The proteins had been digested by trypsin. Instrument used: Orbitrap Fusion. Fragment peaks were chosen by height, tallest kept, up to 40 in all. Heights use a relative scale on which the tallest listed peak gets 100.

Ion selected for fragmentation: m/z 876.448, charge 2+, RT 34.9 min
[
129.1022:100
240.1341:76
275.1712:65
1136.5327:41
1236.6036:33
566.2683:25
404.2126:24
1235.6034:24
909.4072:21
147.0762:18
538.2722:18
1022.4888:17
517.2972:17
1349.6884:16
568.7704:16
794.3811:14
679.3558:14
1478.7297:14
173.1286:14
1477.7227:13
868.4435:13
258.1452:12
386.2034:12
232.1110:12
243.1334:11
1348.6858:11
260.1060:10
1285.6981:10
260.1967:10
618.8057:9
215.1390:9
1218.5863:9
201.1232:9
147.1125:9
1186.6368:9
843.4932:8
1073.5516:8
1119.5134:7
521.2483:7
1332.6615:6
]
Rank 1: SLNNHLDDLNVLEKQ
Estimated probability: 99%
Elemental formula: C74H122N22O27
Theoretical neutral mass: 1750.8850 Da
Bonds covered: 11 of 14
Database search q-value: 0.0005
Residues the ladder does not order: S1-L2, N3-H5
Fragment ions: y1 147.0762 | a2 173.1286 | b2 201.1232 | int LE-28 215.1390 | int LE 243.1334 | y2-17 258.1452 | y2 275.1712 | y3-18 386.2034 | y3 404.2126 | y4 517.2972 | a5 538.2722 | b5 566.2683 | b10^2+ 568.7704 | b6 679.3558 | b7 794.3811 | y7 843.4932 | b8 909.4072 | b9 1022.4888 | y9 1073.5516 | b10-17 1119.5134 | b10 1136.5327 | y10 1186.6368 | b11 1235.6034 | b11 iso1 1236.6036 | b12 1348.6858 | b12 iso1 1349.6884 | b13 1477.7227 | b13 iso1 1478.7297